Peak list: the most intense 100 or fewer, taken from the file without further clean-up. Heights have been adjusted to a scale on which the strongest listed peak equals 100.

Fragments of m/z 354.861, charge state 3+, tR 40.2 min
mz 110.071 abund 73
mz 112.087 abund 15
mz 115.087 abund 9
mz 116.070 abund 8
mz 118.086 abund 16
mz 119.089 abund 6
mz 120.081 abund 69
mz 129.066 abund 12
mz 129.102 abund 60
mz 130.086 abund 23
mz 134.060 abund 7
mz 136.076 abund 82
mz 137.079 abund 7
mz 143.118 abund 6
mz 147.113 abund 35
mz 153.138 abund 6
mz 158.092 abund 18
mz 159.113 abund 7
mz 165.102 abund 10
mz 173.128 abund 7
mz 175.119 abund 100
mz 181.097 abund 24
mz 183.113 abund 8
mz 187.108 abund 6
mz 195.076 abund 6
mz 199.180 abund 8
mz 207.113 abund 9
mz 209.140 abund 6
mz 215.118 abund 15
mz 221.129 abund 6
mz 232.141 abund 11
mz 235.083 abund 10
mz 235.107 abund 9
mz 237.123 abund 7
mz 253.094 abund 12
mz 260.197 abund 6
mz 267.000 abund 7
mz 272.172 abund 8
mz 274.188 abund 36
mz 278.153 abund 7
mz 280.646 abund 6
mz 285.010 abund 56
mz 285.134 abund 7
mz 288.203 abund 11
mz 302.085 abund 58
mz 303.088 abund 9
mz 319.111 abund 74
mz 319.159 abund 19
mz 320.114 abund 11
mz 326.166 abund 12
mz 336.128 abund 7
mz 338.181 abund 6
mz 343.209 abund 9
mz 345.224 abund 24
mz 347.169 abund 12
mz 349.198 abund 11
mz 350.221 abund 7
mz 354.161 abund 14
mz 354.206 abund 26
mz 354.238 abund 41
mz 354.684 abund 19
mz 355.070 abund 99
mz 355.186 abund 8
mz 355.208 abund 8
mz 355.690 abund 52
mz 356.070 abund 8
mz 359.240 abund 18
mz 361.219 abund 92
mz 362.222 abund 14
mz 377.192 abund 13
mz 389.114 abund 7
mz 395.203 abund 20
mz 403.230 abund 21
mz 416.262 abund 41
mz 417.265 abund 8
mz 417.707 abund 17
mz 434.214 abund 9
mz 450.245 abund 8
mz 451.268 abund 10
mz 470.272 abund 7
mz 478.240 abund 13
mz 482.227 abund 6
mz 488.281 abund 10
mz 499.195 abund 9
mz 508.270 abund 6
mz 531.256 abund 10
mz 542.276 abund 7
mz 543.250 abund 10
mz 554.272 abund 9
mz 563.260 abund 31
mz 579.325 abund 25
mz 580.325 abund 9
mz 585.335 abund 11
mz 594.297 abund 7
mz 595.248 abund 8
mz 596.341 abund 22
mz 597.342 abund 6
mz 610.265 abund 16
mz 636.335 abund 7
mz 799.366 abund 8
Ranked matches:
1) RGYTPEAIR (0.99)
Modified residues: none; Explained intensity: 17%; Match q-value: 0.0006; Protein: Glutamine--tRNA ligase (glnS, A0A857DLR3); Position in protein: 306-314; Precursor neutral mass: 1061.561 Da
Fragment ions:
  112.087 imm. R-NH3
  136.076 imm. Y
  137.079 imm. Y isotope
  158.092 y1-NH3
  175.119 y1
  288.203 y2
  349.198 a3
  359.240 y3
  377.192 b3
  450.245 a4
  470.272 y4-H2O
  478.240 b4
  488.281 y4
  585.335 y5

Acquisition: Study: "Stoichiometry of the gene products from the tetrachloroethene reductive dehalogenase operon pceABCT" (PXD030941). Material from Dehalobacter restrictus was analysed. Proteins were proteolysed with trypsin. Instrument: Orbitrap Exploris 480, HCD.